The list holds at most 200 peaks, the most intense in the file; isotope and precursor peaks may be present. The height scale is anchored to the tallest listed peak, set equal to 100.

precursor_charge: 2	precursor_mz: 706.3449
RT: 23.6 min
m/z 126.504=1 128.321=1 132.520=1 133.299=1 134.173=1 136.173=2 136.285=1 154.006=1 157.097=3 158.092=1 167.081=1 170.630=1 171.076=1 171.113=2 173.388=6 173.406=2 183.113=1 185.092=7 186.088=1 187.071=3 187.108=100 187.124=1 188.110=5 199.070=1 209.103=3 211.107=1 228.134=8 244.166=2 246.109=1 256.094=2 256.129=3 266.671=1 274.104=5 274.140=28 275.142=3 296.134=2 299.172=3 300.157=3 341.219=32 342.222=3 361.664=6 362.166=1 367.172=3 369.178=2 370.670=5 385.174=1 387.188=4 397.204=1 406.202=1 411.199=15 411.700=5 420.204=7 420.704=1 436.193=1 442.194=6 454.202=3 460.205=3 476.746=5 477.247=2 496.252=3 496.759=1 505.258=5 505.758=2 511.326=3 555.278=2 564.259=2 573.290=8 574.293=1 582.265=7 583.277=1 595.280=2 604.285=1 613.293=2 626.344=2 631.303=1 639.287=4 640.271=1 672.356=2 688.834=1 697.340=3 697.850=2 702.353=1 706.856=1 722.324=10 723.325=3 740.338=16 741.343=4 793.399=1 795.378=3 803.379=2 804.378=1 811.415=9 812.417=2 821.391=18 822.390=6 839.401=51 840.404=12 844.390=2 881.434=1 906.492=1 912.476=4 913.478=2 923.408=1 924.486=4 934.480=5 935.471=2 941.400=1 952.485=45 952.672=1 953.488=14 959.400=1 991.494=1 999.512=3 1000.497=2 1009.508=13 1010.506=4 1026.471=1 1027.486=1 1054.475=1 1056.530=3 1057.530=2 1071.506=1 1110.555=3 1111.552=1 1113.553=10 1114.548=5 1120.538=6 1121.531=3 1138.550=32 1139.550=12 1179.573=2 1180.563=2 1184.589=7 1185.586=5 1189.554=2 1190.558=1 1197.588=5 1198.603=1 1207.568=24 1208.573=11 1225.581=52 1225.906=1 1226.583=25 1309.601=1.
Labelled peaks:
187.108,y2
274.140,y3
460.205,y5
573.290,y6
672.356,y7
209.103,b2
296.134,b3
367.172,b4
454.202,b5
582.265,b6
639.287,b7
740.338,b8
370.670,b8^2+
839.401,b9
420.204,b9^2+
952.485,b10
476.746,b10^2+
1009.508,b11
505.258,b11^2+
1138.550,b12
1225.581,b13
613.293,b13^2+
256.129,y3-H2O
385.174,y4-H2O
442.194,y5-H2O
555.278,y6-H2O
436.193,b5-H2O
564.259,b6-H2O
722.324,b8-H2O
361.664,b8-H2O^2+
821.391,b9-H2O
411.199,b9-H2O^2+
934.480,b10-H2O
991.494,b11-H2O
496.252,b11-H2O^2+
1120.538,b12-H2O
1207.568,b13-H2O
604.285,b13-H2O^2+
924.486,a10
1110.555,a12
1197.588,a13
697.340,precursor-H2O^2+
157.097,int SP-CO
158.092,int QG-CO
167.081,int SP-H2O
171.113,int IG
185.092,int SP
186.088,int QG
187.071,int GE
246.109,int SAS
256.094,int GES-H2O
274.104,int GES
300.157,int IGE
387.188,int IGES
188.110,y2 iso1
275.142,y3 iso1
362.166,b8-H2O^2+ iso1
411.700,b9-H2O^2+ iso1
420.704,b9^2+ iso1
477.247,b10^2+ iso1
505.758,b11^2+ iso1
574.293,y6 iso1
723.325,b8-H2O iso1
741.343,b8 iso1
822.390,b9-H2O iso1
840.404,b9 iso1
953.488,b10 iso1
1010.506,b11 iso1
1111.552,a12 iso1
1139.550,b12 iso1
1208.573,b13-H2O iso1
1226.583,b13 iso1
Best candidate: HASASQGTVIGESPA (prob. 99%)
Calculated mass: 1410.6739 Da
Backbone bonds with an ion: 12 of 14
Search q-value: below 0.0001
Species: Ferrimicrobium acidiphilum
Measured neutral mass: 1410.675 Da
Order not shown by the fragments: H1-A2, P14-A15

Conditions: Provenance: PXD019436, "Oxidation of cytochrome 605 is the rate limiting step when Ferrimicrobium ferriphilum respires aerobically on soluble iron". The sample was obtained from Ferrimicrobium acidiphilum DSM 19497. The sample: run type: fraction series; strain: DSM 19497; material: cells; fraction: basic reverse phase fraction 03. Digestion: trypsin. Data were collected with HCD fragmentation on Orbitrap Fusion.